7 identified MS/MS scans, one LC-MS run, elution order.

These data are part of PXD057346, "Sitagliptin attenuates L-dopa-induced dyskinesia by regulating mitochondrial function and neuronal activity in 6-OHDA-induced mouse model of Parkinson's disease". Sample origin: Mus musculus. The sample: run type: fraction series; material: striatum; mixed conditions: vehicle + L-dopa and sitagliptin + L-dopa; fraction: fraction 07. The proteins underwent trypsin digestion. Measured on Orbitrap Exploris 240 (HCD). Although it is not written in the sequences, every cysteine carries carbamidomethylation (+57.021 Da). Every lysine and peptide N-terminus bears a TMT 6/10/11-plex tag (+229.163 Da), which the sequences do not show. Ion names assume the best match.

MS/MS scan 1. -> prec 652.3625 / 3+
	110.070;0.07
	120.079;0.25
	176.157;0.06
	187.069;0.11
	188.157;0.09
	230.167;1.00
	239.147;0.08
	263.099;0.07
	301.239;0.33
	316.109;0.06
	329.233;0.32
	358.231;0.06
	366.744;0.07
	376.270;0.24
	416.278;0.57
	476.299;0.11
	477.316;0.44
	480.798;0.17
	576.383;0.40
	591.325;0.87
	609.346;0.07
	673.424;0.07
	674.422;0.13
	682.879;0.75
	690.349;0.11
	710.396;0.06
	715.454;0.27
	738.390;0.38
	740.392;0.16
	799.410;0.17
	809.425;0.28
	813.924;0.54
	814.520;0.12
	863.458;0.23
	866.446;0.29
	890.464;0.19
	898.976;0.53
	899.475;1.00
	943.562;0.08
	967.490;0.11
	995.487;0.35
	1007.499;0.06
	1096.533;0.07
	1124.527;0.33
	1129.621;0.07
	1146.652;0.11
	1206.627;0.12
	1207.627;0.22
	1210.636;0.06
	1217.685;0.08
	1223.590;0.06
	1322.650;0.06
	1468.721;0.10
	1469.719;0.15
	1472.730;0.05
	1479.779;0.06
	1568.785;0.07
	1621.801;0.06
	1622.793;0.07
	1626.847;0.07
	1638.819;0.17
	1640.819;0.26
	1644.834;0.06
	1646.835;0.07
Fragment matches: 376.270: y1 +K | 477.316: y2 +T | 576.383: y3 +V | 366.744: y4^2 +R | 416.278: y5^2 +V | 480.798: y6^2 +E | 1146.652: y8 +GE | 1217.685: y9 +A | 609.346: y9^2 | 682.879: y10^2 +F | 1479.779: y11 +D | 740.392: y11^2 | 1626.847: y12 +F | 813.924: y12^2 | 329.233: b1 +V | 476.299: b2 +F | 591.325: b3 +D | 738.390: b4 +F | 809.425: b5 +A | 866.446: b6 +G | 995.487: b7 +E | 1124.527: b8 +E | 1223.590: b9 +V | 690.349: b10^2 +R | 715.454: y4-NH3 | 358.231: y4-NH3^2 | 814.520: y5-NH3 | 943.562: y6-NH3 | 1129.621: y8-NH3 | 301.239: a1 | 710.396: a4 | 967.490: a7 | 1096.533: a8 | 187.069: int GE | 263.099: int FD | 316.109: int GEE | 120.079: Imm-F | 230.167: tag ion
Proposed peptide: VFDFAGEEVRVTK
Certainty: 99%
Lower-ranked matches: none close
Error: -13.9 ppm; Explained intensity: 69%; Measured neutral mass: 1954.066 Da; Order not shown by the fragments: none

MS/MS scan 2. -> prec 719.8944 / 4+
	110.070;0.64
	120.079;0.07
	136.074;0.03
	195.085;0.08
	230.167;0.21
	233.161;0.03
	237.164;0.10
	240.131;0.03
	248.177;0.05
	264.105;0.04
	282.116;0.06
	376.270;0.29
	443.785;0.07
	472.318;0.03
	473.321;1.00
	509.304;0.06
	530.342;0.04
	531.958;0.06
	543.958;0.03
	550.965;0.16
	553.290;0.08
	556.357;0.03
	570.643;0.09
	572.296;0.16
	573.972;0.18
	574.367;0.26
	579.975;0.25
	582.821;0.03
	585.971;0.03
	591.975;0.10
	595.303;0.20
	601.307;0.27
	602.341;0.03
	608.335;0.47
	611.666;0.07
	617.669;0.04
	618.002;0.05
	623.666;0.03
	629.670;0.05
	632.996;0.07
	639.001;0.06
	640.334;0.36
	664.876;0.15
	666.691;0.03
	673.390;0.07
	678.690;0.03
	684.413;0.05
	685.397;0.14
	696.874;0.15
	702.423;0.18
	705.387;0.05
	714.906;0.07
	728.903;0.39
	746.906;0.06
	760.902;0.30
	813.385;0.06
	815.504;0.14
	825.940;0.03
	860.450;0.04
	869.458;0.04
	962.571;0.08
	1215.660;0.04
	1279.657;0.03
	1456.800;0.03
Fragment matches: 376.270: y1 +K | 473.321: y2 +P | 237.164: y2^2 | 574.367: y3 +T | 702.423: y4 +Q | 815.504: y5 +L | 962.571: y6 +F | 443.785: b4^2 | 509.304: b5^2 +M | 582.821: b6^2 +M[Oxidation] | 1279.657: b7 +D | 640.334: b7^2 | 696.874: b8^2 +L | 760.902: b9^2 +Q | 553.290: b10^3 +H | 572.296: b11^3 +G | 601.307: b12^3 +S | 639.001: b13^3 +L | 556.357: y3-H2O | 684.413: y4-H2O | 685.397: y4-NH3 | 1215.660: b7-CH4SO | 1456.800: b9-CH4SO | 195.085: int HG | 264.105: int HGS-H2O | 282.116: int HGS | 110.070: Imm-H | 120.079: Imm-F | 230.167: tag ion
Proposed peptide: LKGEMM[Oxidation]DLQHGSLFLQTPK
Certainty: 90%
Lower-ranked matches: LKGEM[Oxidation]MDLQHGSLFLQTPK (confidence 5%)
Error: -14.7 ppm; Explained intensity: 61%; Measured neutral mass: 2875.548 Da; Order not shown by the fragments: L1-E4

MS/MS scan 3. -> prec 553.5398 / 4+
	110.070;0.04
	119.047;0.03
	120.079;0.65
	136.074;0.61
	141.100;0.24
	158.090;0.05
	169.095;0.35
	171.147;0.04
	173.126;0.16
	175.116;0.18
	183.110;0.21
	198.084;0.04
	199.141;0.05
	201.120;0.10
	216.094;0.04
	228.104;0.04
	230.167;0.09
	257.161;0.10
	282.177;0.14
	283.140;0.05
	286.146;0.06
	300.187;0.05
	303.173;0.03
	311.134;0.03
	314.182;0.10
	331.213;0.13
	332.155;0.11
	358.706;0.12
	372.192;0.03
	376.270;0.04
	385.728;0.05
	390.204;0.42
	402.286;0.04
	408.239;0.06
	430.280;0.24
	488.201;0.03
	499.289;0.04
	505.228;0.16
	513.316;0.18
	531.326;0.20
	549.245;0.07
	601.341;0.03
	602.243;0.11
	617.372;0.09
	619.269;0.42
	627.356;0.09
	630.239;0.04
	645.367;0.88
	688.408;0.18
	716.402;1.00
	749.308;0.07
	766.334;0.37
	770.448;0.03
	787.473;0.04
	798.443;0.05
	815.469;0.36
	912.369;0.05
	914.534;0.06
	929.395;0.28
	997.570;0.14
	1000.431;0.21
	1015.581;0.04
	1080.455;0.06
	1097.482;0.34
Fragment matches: 175.116: y1 +R | 303.173: y2 +Q | 390.204: y3 +S | 505.228: y4 +D | 619.269: y5 +N | 766.334: y6 +F | 929.395: y7 +Y | 1000.431: y8 +A | 1097.482: y9 +P | 549.245: y9^2 | 331.213: b1 +T | 430.280: b2 +V | 531.326: b3 +T | 645.367: b4 +N | 716.402: b5 +A | 815.469: b6 +V | 914.534: b7 +V | 1015.581: b8 +T | 158.090: y1-NH3 | 286.146: y2-NH3 | 372.192: y3-H2O | 488.201: y4-NH3 | 602.243: y5-NH3 | 749.308: y6-NH3 | 912.369: y7-NH3 | 1080.455: y9-NH3 | 513.316: b3-H2O | 627.356: b4-H2O | 798.443: b6-NH3 | 997.570: b8-H2O | 402.286: a2 | 617.372: a4 | 688.408: a5 | 787.473: a6 | 141.100: int PA-CO | 169.095: int PA | 171.147: int VV-CO | 173.126: int VT-CO | 183.110: int VT-H2O | 198.084: int TN-H2O | 199.141: int VV | 201.120: int VT | 216.094: int TN | 282.177: int VVT-H2O | 283.140: int YF-CO | 300.187: int VVT | 311.134: int YF | 332.155: int PAY | 120.079: Imm-F | 136.074: Imm-Y | 230.167: tag ion
Proposed peptide: TVTNAVVTVPAYFNDSQR
Certainty: 99%
Lower-ranked matches: none close
Error: -10.5 ppm; Explained intensity: 93%; Measured neutral mass: 2210.130 Da; Order not shown by the fragments: none

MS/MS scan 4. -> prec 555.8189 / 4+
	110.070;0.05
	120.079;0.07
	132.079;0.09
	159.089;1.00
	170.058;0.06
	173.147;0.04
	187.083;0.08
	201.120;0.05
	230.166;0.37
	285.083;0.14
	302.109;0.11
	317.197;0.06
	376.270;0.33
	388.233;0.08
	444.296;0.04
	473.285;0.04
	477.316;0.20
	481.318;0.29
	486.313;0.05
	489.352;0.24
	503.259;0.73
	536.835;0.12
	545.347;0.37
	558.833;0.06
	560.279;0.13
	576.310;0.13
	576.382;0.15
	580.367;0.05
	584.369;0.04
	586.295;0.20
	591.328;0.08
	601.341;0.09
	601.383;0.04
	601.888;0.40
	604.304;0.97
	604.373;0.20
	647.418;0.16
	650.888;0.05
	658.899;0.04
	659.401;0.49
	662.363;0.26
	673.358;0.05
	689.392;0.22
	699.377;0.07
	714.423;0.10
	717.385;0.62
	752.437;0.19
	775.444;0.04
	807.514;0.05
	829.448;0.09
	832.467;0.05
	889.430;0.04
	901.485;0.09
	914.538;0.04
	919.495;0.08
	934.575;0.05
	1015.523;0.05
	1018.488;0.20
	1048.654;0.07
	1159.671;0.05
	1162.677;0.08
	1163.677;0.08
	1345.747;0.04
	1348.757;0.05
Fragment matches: 376.270: y1 +K | 489.352: y2 +L | 604.373: y3 +D | 481.318: y4^2 +K | 545.347: y5^2 +Q | 601.888: y6^2 +I | 659.401: y7^2 +D | 752.437: y8^2 +W | 317.197: b1 +S | 388.233: b2 +A | 503.259: b3 +D | 604.304: b4 +T | 717.385: b5 +L | 1018.488: b7 +WD | 536.835: y5-NH3^2 | 650.888: y7-NH3^2 | 586.295: b4-H2O | 699.377: b5-H2O | 576.310: a4 | 689.392: a5 | 302.109: int WD | 473.285: int KD | 486.313: int QK | 601.341: int QKD | 714.423: int DIQK | 159.089: Imm-W | 230.166: tag ion
Proposed peptide: SADTLWDIQKDLK
Certainty: 99%
Lower-ranked matches: none close
Error: -13.7 ppm; Explained intensity: 74%; Measured neutral mass: 2219.246 Da; Order not shown by the fragments: none

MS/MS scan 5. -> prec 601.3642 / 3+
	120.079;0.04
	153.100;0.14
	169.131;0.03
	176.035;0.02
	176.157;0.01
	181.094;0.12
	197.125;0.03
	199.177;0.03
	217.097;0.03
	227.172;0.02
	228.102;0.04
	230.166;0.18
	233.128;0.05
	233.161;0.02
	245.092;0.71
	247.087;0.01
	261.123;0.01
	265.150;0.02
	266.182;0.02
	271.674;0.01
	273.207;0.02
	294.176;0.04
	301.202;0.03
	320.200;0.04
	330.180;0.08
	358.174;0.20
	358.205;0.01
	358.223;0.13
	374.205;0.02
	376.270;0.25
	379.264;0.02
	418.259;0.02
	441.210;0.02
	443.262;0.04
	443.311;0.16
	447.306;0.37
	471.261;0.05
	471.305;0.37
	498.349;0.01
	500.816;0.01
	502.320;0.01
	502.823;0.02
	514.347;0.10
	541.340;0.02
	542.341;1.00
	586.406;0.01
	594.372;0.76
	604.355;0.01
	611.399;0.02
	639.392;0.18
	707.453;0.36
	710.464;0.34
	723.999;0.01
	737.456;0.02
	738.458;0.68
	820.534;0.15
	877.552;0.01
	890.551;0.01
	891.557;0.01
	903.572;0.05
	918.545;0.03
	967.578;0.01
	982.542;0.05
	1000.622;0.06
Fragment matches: 376.270: y1 +K | 447.306: y2 +A | 594.372: y3 +F | 707.453: y4 +I | 820.534: y5 +I | 967.578: y6 +M[Oxidation] | 301.202: b1 +A | 358.223: b2 +G | 471.305: b3 +L | 542.341: b4 +A | 639.392: b5 +P | 738.458: b6 +V | 982.542: b8 +PM[Oxidation] | 903.572: y6-CH4SO | 1000.622: y7-CH4SO | 918.545: b8-CH4SO | 273.207: a1 | 443.311: a3 | 514.347: a4 | 611.399: a5 | 710.464: a6 | 169.131: int PV-CO | 197.125: int PV | 199.177: int II-CO | 217.097: int PM[Oxidation]-CO | 227.172: int II | 233.128: int M[Oxidation]I-CO | 245.092: int PM[Oxidation] | 261.123: int M[Oxidation]I | 294.176: int PVP | 358.174: int PM[Oxidation]I | 374.205: int M[Oxidation]II | 441.210: int PVPM[Oxidation] | 120.079: Imm-F | 230.166: tag ion
Proposed peptide: AGLAPVPM[Oxidation]IIFAK
Certainty: 99%
Lower-ranked matches: none close
Error: -13.0 ppm; Explained intensity: 88%; Measured neutral mass: 1801.071 Da; Order not shown by the fragments: none

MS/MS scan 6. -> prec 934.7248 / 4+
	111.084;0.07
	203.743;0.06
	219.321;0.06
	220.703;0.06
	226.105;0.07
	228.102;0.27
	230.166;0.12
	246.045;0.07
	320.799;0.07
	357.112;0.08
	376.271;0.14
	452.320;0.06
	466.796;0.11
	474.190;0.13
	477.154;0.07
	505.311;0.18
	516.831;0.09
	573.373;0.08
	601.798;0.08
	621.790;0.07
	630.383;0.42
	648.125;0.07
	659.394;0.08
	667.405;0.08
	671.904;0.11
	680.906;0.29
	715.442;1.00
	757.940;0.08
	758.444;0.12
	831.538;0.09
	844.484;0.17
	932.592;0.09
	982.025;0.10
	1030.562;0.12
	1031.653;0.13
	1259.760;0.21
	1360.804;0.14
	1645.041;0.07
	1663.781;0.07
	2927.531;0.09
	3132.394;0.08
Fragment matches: 376.271: y1 +K | 505.311: y2 +E | 715.442: y4 +PI | 844.484: y5 +E | 1030.562: y6 +W | 831.538: b3 +MKL | 932.592: b4 +T | 466.796: b4^2 | 1031.653: b5 +V | 1259.760: b7 +ID | 630.383: b7^2 | 1360.804: b8 +T | 680.906: b8^2 | 757.940: b10^2 +PG | 671.904: b8-H2O^2 | 474.190: int PGFGD | 230.166: tag ion | 758.444: b10^2 13C
Proposed peptide: MKLTVIDTPGFGDQINNENCWEPIEK
Certainty: 90%
Lower-ranked matches: none close
Error: -14.9 ppm; Explained intensity: 66%; Measured neutral mass: 3734.870 Da; Order not shown by the fragments: M1-L3, I6-D7, P9-G10, F11-C20, P23-I24

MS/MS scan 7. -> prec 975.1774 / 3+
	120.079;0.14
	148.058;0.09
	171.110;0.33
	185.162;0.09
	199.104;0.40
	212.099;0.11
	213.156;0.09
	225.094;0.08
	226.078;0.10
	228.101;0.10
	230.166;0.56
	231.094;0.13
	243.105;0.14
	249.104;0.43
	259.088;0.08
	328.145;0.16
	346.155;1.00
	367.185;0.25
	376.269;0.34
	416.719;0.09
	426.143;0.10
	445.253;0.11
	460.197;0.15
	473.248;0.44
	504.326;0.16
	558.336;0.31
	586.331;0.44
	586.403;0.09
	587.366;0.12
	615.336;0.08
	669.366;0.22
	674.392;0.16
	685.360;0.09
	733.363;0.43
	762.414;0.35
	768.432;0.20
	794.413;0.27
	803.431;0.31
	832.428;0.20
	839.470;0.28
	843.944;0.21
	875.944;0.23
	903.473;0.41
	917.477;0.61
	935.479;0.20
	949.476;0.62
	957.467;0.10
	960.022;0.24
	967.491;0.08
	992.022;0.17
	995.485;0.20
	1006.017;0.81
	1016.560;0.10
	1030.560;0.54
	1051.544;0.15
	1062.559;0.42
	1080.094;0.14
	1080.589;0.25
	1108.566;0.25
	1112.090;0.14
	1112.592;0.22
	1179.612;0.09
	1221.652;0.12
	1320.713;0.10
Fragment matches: 148.058: y1 +E | 249.104: y2 +T | 346.155: y3 +P | 460.197: y4 +N | 473.248: b2 +NE | 586.331: b3 +I | 733.363: b4 +M[Oxidation] | 832.428: b5 +V | 903.473: b6 +A | 794.413: b10^2 | 875.944: b11^2 +Y | 949.476: b12^2 +F | 1006.017: b13^2 +L | 1062.559: b14^2 +I | 1112.090: b15^2 +V | 231.094: y2-H2O | 328.145: y3-H2O | 669.366: b4-CH4SO | 768.432: b5-CH4SO | 839.470: b6-CH4SO | 1051.544: b8-CH4SO | 445.253: a2 | 558.336: a3 | 171.110: int VA | 185.162: int IV-CO | 199.104: int PT | 212.099: int NP | 213.156: int IV | 243.105: int QN | 685.360: int PDKD | 995.485: int PDKDYF | 120.079: Imm-F | 230.166: tag ion | 1112.592: b15^2 13C
Proposed peptide: NEIM[Oxidation]VAPDKDYFLIVIQNPTE
Certainty: 99%
Lower-ranked matches: none close
Error: -12.0 ppm; Explained intensity: 64%; Measured neutral mass: 2922.510 Da; Order not shown by the fragments: N1-E2, P7-D10, I16-Q17